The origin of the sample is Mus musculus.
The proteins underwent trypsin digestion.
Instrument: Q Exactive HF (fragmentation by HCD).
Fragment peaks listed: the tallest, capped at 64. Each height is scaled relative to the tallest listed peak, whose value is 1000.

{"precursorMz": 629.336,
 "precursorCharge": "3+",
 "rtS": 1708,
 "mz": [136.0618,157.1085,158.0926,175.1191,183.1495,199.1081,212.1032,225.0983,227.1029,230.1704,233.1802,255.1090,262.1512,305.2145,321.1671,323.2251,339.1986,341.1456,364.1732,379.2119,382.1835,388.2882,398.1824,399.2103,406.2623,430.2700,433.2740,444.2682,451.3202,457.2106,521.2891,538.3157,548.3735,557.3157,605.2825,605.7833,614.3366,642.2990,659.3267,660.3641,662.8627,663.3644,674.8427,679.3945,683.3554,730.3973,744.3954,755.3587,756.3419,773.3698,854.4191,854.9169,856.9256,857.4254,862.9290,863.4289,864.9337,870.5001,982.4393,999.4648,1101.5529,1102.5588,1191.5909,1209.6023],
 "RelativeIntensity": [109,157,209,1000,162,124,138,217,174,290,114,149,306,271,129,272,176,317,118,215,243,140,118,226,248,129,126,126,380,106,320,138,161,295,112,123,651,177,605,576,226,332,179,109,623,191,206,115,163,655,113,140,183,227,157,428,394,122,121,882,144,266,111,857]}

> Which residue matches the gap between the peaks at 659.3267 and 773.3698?
Spacing 114.0431 -> asparagine (N), residue mass 114.0429.

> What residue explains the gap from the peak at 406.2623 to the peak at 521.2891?
The two peaks differ by 115.0268; this matches aspartate (D), residue mass 115.0269.

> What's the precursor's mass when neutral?
Subtract 1.00728 from the m/z and multiply the result by 3: 1884.986 Da.

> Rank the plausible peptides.
[TMTpro]-TDRPLPENPYHSR [very high, 99%]

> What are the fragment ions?
157.11 y1-H2O, 158.09 y1-NH3, 175.12 y1, 199.11 internal-PE-CO, 212.10 internal-NP, 225.10 internal-HS, 227.10 internal-PE, 262.15 y2, 305.21 whole tag, 339.20 b3^2, 341.15 internal-PEN, 379.21 b4-NH3^2, 382.18 y3-NH3, 398.18 internal-PYH, 399.21 y3, 406.26 b1, 444.27 b5^2, 521.29 b2, 557.32 b7^2, 614.34 b8^2, 642.30 y5-NH3, 659.33 y5, 660.36 b3-NH3, 662.86 b9^2, 663.36 b9^2 isotope, 674.84 y11-NH3^2, 683.36 y11^2, 744.40 b10^2, 755.36 y6-H2O, 756.34 y6-NH3, 773.37 y6, 870.50 b5-NH3, 982.44 y8-NH3, 999.46 y8, 1191.59 y10-H2O, 1209.60 y10

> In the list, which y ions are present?
y1, y2, y3, y5, y6, y8, y10 and y11.

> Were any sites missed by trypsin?
No, none.

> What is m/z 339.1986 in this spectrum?
Ion: b3^2. m/z: 339.1986. Corresponds to the first 3 residues (TDR), charge 2+.